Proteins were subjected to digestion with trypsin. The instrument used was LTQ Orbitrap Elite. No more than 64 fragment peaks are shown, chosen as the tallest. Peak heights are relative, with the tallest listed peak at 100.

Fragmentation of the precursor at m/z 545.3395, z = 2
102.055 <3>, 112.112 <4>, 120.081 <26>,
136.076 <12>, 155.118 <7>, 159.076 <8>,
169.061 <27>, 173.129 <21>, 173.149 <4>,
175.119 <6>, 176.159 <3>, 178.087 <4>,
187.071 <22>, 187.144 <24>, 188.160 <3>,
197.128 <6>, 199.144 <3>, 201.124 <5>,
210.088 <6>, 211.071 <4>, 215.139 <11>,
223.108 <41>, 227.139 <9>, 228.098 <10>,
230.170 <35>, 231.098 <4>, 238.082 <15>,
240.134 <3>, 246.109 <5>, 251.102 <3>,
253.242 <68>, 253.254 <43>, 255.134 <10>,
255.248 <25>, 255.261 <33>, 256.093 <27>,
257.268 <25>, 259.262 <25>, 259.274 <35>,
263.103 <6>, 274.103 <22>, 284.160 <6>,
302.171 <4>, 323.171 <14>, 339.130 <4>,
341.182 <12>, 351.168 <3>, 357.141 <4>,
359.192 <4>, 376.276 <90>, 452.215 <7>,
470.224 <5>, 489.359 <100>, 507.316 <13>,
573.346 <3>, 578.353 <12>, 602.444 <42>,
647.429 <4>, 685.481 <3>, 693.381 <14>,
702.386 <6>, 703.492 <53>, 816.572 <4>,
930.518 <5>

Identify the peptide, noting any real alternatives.
EGSITIIK(tmt) [0.99]

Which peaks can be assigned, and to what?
{"376.276": "y1 +K(tmt)", "489.359": "y2 +I", "602.444": "y3 +I", "703.492": "y4 +T", "816.572": "y5 +I", "187.071": "b2 +EG", "274.103": "b3 +S", "685.481": "y4-H2O", "169.061": "b2-H2O", "256.093": "b3-H2O", "470.224": "b5-H2O", "102.055": "a1", "159.076": "a2", "246.109": "a3", "284.160": "SIT-H2O internal", "302.171": "SIT internal", "359.192": "GSIT internal", "230.170": "whole tag"}

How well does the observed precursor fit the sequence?
Against the calculated m/z of 545.3395, the error is 0.0 ppm.

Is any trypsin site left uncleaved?
Missed cleavages: none.

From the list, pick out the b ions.
b2 and b3.